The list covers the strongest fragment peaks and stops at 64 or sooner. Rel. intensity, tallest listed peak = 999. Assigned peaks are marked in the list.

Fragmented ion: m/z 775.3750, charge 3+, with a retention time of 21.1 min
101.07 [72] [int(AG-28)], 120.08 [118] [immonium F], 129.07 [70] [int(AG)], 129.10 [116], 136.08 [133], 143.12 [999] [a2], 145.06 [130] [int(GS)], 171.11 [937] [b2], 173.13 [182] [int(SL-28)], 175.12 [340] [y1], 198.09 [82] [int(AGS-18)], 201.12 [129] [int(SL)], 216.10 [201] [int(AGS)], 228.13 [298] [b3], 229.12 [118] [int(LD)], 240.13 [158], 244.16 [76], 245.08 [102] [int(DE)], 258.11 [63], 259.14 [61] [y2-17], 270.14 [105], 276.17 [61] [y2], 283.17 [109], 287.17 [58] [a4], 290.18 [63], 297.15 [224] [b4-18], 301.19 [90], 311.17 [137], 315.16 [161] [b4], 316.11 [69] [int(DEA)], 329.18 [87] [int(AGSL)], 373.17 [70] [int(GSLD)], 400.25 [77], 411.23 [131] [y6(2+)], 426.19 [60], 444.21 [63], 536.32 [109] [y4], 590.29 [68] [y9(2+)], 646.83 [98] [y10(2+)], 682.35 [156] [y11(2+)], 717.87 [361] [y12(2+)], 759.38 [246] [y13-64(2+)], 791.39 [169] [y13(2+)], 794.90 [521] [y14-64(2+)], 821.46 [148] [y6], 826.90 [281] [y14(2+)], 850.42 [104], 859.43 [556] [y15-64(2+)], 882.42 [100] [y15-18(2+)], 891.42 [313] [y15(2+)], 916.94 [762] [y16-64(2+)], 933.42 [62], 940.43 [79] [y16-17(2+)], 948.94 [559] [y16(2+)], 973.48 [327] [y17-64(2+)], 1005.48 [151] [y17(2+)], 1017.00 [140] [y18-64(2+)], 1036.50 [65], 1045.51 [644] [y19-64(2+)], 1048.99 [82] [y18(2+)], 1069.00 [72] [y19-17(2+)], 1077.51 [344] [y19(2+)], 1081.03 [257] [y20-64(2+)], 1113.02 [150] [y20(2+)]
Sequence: VAGSLDEAM(+15.99)AALNEDREFLTR, probability 0.99
Modifications: oxidation on M9
Formula: C97H158N28O36S
Theoretical neutral mass: 2323.1114 Da
Explained intensity: 89%
Bond coverage: 16 of 20
Measured neutral mass: 2323.103 Da
Order not shown by the fragments: N13-D15, R16-E17, F18-L19

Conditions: Protease: trypsin. The instrument in this experiment was Q Exactive HF; ions were fragmented by HCD.